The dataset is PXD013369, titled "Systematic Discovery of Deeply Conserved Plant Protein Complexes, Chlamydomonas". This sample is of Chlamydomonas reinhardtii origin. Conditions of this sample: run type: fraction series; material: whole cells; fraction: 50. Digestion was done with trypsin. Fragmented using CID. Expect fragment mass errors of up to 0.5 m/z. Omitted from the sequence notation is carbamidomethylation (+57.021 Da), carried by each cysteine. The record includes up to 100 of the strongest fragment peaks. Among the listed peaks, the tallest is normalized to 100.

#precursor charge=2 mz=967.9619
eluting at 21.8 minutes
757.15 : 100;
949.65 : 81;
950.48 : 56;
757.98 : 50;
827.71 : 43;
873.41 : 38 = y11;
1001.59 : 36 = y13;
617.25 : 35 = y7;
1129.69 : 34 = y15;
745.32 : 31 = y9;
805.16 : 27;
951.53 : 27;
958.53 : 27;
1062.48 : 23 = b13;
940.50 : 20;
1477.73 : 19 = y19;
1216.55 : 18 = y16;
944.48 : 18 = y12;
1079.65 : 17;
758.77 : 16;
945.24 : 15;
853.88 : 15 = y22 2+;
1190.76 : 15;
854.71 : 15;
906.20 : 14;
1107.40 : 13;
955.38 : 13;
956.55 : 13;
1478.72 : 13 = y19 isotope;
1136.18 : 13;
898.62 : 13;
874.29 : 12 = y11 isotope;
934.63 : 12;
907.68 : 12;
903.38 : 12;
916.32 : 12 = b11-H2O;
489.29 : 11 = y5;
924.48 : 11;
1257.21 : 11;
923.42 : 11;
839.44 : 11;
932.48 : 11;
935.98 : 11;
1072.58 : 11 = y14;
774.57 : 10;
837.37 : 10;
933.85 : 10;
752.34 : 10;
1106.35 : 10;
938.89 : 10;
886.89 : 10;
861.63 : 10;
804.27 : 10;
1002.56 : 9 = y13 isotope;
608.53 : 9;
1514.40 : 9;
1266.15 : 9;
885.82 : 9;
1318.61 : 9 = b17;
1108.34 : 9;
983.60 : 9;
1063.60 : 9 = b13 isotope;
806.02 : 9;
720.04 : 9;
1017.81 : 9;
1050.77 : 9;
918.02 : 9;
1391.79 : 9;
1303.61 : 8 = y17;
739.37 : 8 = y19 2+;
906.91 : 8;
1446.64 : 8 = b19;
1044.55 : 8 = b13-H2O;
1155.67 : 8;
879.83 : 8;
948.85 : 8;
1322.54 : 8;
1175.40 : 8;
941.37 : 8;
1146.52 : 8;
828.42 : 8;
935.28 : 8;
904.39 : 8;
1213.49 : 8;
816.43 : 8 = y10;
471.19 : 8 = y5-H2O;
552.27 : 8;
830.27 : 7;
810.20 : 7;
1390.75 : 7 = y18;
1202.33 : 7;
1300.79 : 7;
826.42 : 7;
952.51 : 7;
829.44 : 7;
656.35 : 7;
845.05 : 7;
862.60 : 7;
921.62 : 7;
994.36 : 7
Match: EVSAASSSSGAGAGAGAGAGGSLR (confidence 99%)
Modifications: none | Molecular formula: C75H127N27O33 | Monoisotopic mass: 1933.9090 Da | Precursor error: +0.1 ppm | Matched intensity: 28% | Bonds covered: 14 of 23 | Organism: Chlamydomonas reinhardtii | Measured neutral mass: 1933.909 Da | Order not shown by the fragments: E1-V2, S3-A5, G16-A17, G18-A19, G20-R24